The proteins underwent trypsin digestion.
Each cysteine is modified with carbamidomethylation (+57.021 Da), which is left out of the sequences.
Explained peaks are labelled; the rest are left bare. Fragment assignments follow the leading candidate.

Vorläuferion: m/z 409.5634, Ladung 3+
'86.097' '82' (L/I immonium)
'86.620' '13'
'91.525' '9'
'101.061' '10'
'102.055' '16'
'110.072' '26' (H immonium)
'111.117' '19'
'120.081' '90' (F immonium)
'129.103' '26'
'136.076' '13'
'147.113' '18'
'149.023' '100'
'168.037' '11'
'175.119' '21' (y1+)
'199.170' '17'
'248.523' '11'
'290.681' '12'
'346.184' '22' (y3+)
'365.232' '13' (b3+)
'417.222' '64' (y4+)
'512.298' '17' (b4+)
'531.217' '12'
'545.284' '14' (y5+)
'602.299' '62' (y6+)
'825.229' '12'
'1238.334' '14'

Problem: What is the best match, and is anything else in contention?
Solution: KVHFLGQANGR
Chance of being right: 99%
Next best: n/a

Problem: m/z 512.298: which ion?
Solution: The peak at m/z 512.298 is b4+: the first 4 residues (KVHF), charge 1+.